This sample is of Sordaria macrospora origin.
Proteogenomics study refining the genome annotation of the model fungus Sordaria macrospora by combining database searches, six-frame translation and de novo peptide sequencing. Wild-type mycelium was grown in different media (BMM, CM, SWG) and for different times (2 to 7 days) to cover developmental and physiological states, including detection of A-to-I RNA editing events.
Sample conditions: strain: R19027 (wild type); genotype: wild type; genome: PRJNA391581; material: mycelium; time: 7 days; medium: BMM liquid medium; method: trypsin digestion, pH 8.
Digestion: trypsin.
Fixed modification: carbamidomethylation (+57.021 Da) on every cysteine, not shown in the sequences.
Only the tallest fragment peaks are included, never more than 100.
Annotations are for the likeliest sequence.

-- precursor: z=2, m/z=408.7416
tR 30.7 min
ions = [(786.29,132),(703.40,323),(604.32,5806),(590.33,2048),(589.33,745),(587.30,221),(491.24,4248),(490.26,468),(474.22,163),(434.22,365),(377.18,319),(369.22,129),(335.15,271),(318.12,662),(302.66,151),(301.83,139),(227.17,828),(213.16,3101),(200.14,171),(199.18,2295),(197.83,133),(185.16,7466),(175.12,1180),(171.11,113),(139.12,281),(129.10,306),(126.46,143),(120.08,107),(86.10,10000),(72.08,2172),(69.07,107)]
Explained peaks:
- 175.12: y1 +R
- 335.15: y2 +C
- 434.22: y3 +V
- 491.24: y4 +G
- 604.32: y5 +I
- 302.66: y5^2
- 213.16: b2 +LV
- 318.12: y2-NH3
- 587.30: y5-NH3
- 185.16: a2
- 171.11: int. IG
- 72.08: imm V
- 86.10: imm L/I
What it could be:
1. LVIGVCR - 0.99
Formula: C35H65N11O9S
Theoretical neutral mass: 815.4687 Da
Explained intensity: 80%
Taxon: Sordaria macrospora
Peptide ends: one end was not made by the enzyme
Stretches of unproven order: L1-V2